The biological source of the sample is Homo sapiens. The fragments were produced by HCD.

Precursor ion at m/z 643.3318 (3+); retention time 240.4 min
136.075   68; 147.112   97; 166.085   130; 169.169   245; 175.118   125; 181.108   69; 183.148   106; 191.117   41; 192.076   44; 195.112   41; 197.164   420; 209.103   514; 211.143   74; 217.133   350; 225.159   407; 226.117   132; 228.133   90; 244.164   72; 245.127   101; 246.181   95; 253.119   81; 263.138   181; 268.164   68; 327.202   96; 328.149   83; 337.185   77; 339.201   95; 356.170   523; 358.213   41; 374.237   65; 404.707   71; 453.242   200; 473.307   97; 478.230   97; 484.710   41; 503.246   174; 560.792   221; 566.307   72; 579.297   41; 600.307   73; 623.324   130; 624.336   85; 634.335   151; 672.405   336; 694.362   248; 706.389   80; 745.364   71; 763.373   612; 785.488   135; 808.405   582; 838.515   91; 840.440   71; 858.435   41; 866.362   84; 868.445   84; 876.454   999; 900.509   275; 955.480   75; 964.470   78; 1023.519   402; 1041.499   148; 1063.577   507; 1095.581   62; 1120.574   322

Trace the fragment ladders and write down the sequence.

A precursor at m/z 643.3318 with charge 3+ means a neutral mass of 1926.974 Da.

Reading from the C-terminal end, the y series starts at water plus a proton (19.018):
y1 166.085: +147.067 = F
y2 253.119: +87.034 = S
y4 478.230: +225.111 = tentatively P + Q, order unknown
y5 634.335: +156.105 = R
y6 763.373: +129.038 = E
y7 876.454: +113.081 = L/I
y8 1023.519: +147.065 = F
y9 1120.574: +97.055 = P
Last y ion to whole peptide (MH+): 807.41 = a gap of unknown composition

b series read N-terminus first; origin at a proton (1.007):
b2 209.103: +208.096 = tentatively A + H, order unknown
b3 356.170: +147.067 = F
b5 566.307: +210.137 = tentatively L/I + P, order unknown
b6 623.324: +57.017 = G
b7 694.362: +71.038 = A
b8 808.405: +114.043 = N

Partial sequence: <gap 208.096>F<gap 210.137>GANPFLER<gap 225.111>SF. L stands for leucine or isoleucine, which have the same mass.

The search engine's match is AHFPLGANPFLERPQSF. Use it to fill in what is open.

208.096 Da is AH, whose residues add up to 208.096.
210.137 Da is PL, whose residues add up to 210.137.
225.111 Da is PQ, whose residues add up to 225.111.
Total: 1926.974 Da calculated, 1926.974 Da from the precursor.

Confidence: near certain, 99%
Fragment assignments: 166.085 is y1, 181.108 is a2, 183.148 is internal PL-CO, 209.103 is b2, 211.143 is internal PL, 217.133 is internal FP-CO, 226.117 is internal PQ, 245.127 is internal FP, 253.119 is y2, 268.164 is internal PLG, 339.201 is internal PLGA, 356.170 is b3, 358.213 is internal FPL, 404.707 is b8++, 453.242 is b9++, 478.230 is y4, 560.792 is y9++, 566.307 is b5, 623.324 is b6, 634.335 is y5, 694.362 is b7, 745.364 is y6-H2O, 763.373 is y6, 808.405 is b8, 858.435 is y7-H2O, 876.454 is y7, 1023.519 is y8, 1120.574 is y9